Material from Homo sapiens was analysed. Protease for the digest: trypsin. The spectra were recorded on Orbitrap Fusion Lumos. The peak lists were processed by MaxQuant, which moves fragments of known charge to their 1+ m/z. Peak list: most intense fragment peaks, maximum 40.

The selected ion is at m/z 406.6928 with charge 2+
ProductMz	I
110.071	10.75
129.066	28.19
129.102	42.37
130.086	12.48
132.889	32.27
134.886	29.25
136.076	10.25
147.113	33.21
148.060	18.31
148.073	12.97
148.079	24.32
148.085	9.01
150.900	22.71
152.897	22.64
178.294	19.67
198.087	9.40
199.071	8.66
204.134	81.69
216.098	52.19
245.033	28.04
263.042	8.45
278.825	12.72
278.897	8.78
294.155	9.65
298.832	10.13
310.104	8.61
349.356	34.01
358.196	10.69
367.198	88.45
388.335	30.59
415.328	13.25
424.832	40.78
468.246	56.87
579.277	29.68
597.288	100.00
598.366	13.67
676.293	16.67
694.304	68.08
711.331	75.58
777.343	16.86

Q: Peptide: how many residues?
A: The peptide is 7 residues long.

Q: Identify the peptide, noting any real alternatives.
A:
* TNETYGK: 99%

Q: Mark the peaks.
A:
- y1-H2O+, 129.102
- y1-NH3+, 130.086
- imm(Y), 136.076
- y1+, 147.113
- b2-H2O+, 198.087
- b2-NH3+, 199.071
- y2+, 204.134
- b2+, 216.098
- y3+, 367.198
- y4+, 468.246
- y5-H2O+, 579.277
- y5+, 597.288
- y6-NH3+, 694.304
- y6+, 711.331

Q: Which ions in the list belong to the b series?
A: b2.

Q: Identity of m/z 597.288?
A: At m/z 597.288 the ion is y5+, which denotes the last 5 residues (ETYGK), charge 1+.

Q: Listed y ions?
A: y1, y2, y3, y4, y5 and y6.

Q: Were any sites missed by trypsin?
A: No, none.